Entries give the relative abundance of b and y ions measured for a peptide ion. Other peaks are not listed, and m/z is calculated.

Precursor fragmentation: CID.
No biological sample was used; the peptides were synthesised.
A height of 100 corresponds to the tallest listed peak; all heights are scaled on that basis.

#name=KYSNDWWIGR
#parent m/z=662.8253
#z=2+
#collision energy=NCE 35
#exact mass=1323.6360
m/e | I(rel) [%] | ion
---: | ---: | ---:
232.140 | 14 | y2+
292.166 | 12 | b2+
345.224 | 14 | y3+
379.198 | 2 | b3+
493.241 | 2 | b4+
531.304 | 30 | y4+
598.778 | 5 | y9++
608.267 | 54 | b5+
717.383 | 99 | y5+
794.347 | 5 | b6+
832.410 | 18 | y6+
946.453 | 18 | y7+
980.426 | 7 | b7+
1033.485 | 100 | y8+
1093.510 | 15 | b8+
1150.532 | 4 | b9+
1196.548 | 92 | y9+
END

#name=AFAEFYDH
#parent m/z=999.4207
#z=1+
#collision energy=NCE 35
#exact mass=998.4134
m/e | I(rel) [%] | ion
---: | ---: | ---:
290.150 | 3 | b3+
419.193 | 22 | b4+
434.167 | 50 | y3+
566.261 | 44 | b5+
581.235 | 91 | y4+
710.278 | 45 | y5+
729.324 | 67 | b6+
781.315 | 78 | y6+
844.351 | 100 | b7+
928.384 | 15 | y7+
END

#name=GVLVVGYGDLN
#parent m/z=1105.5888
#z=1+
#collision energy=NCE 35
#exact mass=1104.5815
m/e | I(rel) [%] | ion
---: | ---: | ---:
418.193 | 2 | y4+
468.318 | 4 | b5+
525.340 | 3 | b6+
581.257 | 11 | y5+
638.278 | 47 | y6+
688.403 | 24 | b7+
737.346 | 33 | y7+
745.424 | 6 | b8+
836.415 | 9 | y8+
860.451 | 37 | b9+
949.499 | 7 | y9+
973.535 | 100 | b10+
1048.567 | 6 | y10+
END

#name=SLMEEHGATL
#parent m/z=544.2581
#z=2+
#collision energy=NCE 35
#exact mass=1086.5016
m/e | I(rel) [%] | ion
---: | ---: | ---:
201.123 | 25 | b2+
233.150 | 49 | y2+
332.164 | 7 | b3+
378.680 | 1 | y7++
428.187 | 2 | b8++
444.200 | 59 | y8++
461.206 | 19 | b4+
478.711 | 47 | b9++
498.267 | 7 | y5+
500.742 | 4 | y9++
590.249 | 2 | b5+
627.310 | 13 | y6+
727.308 | 6 | b6+
756.352 | 44 | y7+
784.329 | 2 | b7+
855.367 | 98 | b8+
887.393 | 100 | y8+
956.414 | 44 | b9+
END

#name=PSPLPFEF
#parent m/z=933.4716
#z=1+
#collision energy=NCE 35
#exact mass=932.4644
m/e | I(rel) [%] | ion
---: | ---: | ---:
295.129 | 1 | y2+
395.229 | 9 | b4+
442.197 | 2 | y3+
539.250 | 100 | y4+
639.350 | 5 | b6+
652.334 | 5 | y5+
749.387 | 96 | y6+
768.393 | 34 | b7+
836.419 | 5 | y7+
END